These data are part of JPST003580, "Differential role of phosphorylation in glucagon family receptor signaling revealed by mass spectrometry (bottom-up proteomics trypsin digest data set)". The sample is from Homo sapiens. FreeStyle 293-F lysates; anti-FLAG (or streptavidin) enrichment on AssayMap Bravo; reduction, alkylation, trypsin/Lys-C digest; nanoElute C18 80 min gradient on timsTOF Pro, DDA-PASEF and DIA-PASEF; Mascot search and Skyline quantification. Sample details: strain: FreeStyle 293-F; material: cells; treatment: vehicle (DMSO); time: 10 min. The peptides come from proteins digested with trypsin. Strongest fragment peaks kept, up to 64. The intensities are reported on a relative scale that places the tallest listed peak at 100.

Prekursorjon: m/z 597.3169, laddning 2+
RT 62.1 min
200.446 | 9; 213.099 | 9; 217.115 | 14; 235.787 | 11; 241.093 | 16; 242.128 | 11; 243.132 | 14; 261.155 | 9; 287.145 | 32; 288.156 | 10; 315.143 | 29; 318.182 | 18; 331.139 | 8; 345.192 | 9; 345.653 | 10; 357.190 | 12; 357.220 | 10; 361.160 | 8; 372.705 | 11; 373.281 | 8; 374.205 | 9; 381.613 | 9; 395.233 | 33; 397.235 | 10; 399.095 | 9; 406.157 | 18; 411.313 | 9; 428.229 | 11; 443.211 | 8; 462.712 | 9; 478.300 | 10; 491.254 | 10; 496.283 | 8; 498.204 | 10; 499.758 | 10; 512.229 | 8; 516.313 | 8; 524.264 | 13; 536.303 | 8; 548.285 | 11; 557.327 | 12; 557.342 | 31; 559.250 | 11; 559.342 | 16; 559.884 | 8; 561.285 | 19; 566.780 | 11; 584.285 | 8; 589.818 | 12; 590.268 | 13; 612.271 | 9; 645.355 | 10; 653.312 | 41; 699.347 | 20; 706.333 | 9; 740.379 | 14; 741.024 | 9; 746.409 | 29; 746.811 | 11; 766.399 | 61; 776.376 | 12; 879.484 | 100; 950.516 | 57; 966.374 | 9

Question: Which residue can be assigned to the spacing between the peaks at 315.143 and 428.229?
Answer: Gap: 113.086 | Match: leucine or isoleucine (L/I) | Residue mass: 113.084

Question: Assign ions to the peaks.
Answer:
* 287.15 = a2
* 315.14 = b2
* 395.23 = y3
* 428.23 = b3
* 524.26 = y4
* 653.31 = y5
* 766.40 = y6
* 879.48 = y7
* 950.52 = y8

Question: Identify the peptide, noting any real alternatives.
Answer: {"(cam)-WAIIEEFTK": 0.85}

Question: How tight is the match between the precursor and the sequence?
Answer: Computed m/z 597.3137, giving +5.4 ppm error.

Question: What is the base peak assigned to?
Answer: The annotation at m/z 879.484 is y7, which stands for the last 7 residues (IIEEFTK), charge 1+.

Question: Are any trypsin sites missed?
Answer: None present.

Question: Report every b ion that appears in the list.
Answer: b2 and b3.